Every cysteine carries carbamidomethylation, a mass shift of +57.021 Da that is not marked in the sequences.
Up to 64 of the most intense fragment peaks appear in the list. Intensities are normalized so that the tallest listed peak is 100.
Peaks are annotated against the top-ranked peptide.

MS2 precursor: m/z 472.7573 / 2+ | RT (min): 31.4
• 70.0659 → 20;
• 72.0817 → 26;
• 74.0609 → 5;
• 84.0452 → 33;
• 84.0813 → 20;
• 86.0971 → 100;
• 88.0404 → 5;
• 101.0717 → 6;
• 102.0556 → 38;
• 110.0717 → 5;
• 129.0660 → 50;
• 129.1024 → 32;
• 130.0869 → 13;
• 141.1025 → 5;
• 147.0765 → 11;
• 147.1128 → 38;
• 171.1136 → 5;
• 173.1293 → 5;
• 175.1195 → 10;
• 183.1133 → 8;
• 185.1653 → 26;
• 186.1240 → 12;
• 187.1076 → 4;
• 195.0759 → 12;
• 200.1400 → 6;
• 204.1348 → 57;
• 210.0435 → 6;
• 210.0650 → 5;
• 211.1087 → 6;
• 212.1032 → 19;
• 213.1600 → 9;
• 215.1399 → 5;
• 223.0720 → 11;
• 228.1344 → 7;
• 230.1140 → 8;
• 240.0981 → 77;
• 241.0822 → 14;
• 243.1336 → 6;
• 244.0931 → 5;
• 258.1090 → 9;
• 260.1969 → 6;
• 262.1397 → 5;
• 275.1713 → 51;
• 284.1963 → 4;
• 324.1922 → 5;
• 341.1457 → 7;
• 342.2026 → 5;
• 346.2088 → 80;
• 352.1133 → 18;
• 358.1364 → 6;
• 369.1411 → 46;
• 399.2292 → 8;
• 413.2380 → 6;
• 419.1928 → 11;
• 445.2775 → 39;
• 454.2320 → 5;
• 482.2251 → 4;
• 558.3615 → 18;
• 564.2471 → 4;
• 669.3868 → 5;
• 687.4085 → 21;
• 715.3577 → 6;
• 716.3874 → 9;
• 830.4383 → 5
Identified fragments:
- 72.0817: imm. V
- 84.0452: imm. E-H2O
- 84.0813: imm. K-NH3
- 86.0971: imm. L/I
- 101.0717: imm. Q
- 102.0556: a1
- 129.0660: int. AG
- 129.1024: y1-H2O
- 130.0869: y1-NH3
- 147.1128: y1
- 171.1136: int. VA
- 185.1653: int. LV-CO
- 186.1240: y2-H2O
- 187.1076: y2-NH3
- 204.1348: y2
- 213.1600: int. LV
- 215.1399: int. EL-CO
- 230.1140: a2
- 240.0981: b2-H2O
- 241.0822: b2-NH3
- 243.1336: int. EL
- 258.1090: b2
- 275.1713: y3
- 284.1963: int. LVA
- 324.1922: int. ELV-H2O
- 342.2026: int. ELV
- 346.2088: y4
- 369.1411: b3-H2O
- 399.2292: y8-H2O 2+
- 413.2380: int. ELVA
- 445.2775: y5
- 482.2251: b4-H2O
- 558.3615: y6
- 687.4085: y7
Top hit: EQELVAAGK, 99%
PTMs: none
Molecular formula: C40H69N11O15
Matched intensity: 79%
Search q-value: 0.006
From protein: Ribosome-binding protein 1 (tcc-1, Q9GRZ9)
Location: 261-269
Protein's organism: Caenorhabditis elegans
Observed mass: 943.500 Da
Order taken from the database: E1-Q2

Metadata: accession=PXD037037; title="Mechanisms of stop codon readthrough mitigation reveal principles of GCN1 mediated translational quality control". The study covers Caenorhabditis elegans and Homo sapiens. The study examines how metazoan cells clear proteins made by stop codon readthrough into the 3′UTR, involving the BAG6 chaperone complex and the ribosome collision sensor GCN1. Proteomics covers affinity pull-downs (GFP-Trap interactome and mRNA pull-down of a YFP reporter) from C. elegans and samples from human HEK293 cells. Protease for the digest: trypsin. Fragment spectra were generated by HCD and measured on Q Exactive HF.